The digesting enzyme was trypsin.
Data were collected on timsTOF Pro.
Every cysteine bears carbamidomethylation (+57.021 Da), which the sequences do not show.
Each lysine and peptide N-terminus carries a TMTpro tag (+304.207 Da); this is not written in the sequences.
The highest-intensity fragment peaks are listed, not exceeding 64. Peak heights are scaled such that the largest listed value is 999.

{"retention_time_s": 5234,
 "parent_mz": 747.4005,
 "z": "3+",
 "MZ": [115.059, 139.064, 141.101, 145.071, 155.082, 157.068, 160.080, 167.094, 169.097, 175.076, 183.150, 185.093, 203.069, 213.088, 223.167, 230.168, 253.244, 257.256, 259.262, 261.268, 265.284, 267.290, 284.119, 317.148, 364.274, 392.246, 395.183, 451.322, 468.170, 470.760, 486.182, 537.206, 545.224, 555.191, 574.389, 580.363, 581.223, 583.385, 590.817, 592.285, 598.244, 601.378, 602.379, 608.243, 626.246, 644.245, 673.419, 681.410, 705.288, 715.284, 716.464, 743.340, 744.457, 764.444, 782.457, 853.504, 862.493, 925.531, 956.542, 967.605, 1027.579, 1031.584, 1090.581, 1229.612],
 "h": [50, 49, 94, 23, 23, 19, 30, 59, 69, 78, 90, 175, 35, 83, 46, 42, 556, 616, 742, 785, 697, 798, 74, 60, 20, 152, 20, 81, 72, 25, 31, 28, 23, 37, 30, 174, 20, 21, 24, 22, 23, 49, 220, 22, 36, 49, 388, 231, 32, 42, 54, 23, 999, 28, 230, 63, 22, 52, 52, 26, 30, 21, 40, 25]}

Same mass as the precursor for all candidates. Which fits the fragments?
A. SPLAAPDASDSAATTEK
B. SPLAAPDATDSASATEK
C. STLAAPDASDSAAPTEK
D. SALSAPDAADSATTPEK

Answer: A
Ion matches (b and y): 12 for A, 9 for B, 5 for C and 3 for D.

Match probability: 99%
Peak assignments: y1 451.322, y2 580.363, y3 681.410, y4 782.457, y5 853.504, b1 392.246, b3 602.379, b4 673.419, b5 744.457, b7 956.542, b8 1027.579, b10 1229.612, y4-H2O 764.444, a3 574.389, a5 716.464, internal PDASD 486.182